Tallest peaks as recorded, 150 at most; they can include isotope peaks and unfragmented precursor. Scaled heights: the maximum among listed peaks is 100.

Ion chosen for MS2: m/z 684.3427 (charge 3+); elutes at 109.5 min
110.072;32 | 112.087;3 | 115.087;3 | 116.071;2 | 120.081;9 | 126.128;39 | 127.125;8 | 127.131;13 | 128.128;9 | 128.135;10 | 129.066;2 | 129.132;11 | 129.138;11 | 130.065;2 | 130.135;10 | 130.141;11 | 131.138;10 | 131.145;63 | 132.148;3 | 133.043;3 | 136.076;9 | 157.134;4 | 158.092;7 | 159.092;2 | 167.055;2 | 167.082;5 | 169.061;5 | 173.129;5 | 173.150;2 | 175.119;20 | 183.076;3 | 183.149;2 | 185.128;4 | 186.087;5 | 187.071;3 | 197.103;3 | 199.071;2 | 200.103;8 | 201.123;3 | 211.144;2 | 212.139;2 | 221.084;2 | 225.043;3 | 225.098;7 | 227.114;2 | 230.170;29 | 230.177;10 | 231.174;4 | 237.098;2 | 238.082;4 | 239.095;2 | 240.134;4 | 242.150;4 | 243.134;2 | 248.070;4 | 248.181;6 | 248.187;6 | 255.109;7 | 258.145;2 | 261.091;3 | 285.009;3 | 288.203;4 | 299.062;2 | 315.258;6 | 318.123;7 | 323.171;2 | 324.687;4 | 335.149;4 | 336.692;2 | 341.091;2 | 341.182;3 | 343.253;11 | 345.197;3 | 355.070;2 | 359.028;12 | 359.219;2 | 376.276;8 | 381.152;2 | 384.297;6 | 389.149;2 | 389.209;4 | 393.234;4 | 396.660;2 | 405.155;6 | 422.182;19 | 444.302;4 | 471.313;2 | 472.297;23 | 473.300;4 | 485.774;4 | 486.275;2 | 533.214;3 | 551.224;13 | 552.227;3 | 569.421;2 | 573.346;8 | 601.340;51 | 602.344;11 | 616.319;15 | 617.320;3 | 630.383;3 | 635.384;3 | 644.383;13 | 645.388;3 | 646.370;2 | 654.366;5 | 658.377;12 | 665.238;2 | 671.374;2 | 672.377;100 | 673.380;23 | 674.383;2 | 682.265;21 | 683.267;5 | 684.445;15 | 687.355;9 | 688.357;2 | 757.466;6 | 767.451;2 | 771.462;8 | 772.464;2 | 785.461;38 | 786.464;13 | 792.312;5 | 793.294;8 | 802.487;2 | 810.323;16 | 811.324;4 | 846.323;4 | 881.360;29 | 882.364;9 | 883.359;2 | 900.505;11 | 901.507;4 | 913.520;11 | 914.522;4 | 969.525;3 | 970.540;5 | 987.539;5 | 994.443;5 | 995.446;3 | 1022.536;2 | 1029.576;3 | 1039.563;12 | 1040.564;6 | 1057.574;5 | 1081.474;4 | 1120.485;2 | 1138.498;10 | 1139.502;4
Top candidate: [TMT6plex]-LEEALQGSLAQMESC[Carbamidomethyl]R (very strong, 99%)
Modified residues: a TMT 6/10/11-plex tag on the N-terminus and carbamidomethylation on C15 | Elemental formula: C81[13C]4H144N23[15N]O30S2 | Intensity explained: 72% | Source protein: Prolyl 3-hydroxylase 3 (P3H3, Q8IVL6) | Residues: 239-254 | Organism: Homo sapiens
Fragment matches: 112.087 imm R-NH3 | 126.128 reporter | 127.125 reporter | 127.131 reporter | 128.128 reporter | 128.135 reporter | 129.132 reporter | 129.138 reporter | 130.135 reporter | 130.141 reporter | 131.138 reporter | 131.145 reporter | 132.148 reporter 13C | 133.043 imm C(cam) | 157.134 internal AL-CO | 158.092 y(1)-NH3 | 173.129 internal SL-CO | 175.119 y(1) | 185.128 internal AL | 186.087 internal QG | 200.103 internal AQ | 201.123 internal SL | 230.170 intact tag | 231.174 intact tag 13C | 240.134 internal GSL-H2O | 242.150 internal LQ | 248.070 internal SC[Carbamidomethyl] | 258.145 internal GSL | 261.091 internal ME | 315.258 a(1) | 318.123 y(2)-NH3 | 335.149 y(2) | 343.253 b(1) | 389.149 internal QME | 396.660 y(6)-H2O(2+) | 405.155 y(3)-NH3 | 422.182 y(3) | 444.302 a(2) | 472.297 b(2) | 473.300 b(2) 13C | 533.214 y(4)-H2O | 551.224 y(4) | 552.227 y(4) 13C | 573.346 a(3) | 601.340 b(3) | 602.344 b(3) 13C | 644.383 a(4) | 645.388 a(4) 13C | 654.366 b(4)-H2O | 665.238 y(5)-NH3 | 672.377 b(4) | 673.380 b(4) 13C | 674.383 b(4) 13C2 | 682.265 y(5) | 683.267 y(5) 13C | 757.466 a(5) | 767.451 b(5)-H2O | 785.461 b(5) | 786.464 b(5) 13C | 792.312 y(6)-H2O | 793.294 y(6)-NH3 | 810.323 y(6) | 811.324 y(6) 13C | 881.360 y(7) | 882.364 y(7) 13C | 913.520 b(6) | 914.522 b(6) 13C | 970.540 b(7) | 994.443 y(8) | 995.446 y(8) 13C | 1029.576 a(8) | 1039.563 b(8)-H2O | 1040.564 b(8)-H2O 13C | 1057.574 b(8) | 1081.474 y(9) | 1120.485 y(10)-H2O | 1138.498 y(10) | 1139.502 y(10) 13C

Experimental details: Origin (species): Homo sapiens. Human cells were infected with SARS-CoV-2 and their proteome and translatome were profiled at 2, 6, 10 and 24 hours after infection. Samples were multiplexed with TMT labelling, with a bridge channel of control sample, and the pooled multiplex was fractionated by high-pH reversed-phase chromatography. Sample conditions: run type: fraction series; material: cells; fraction: 4. The digesting enzyme was trypsin. Mass spectrometer Q Exactive HF, fragmentation HCD.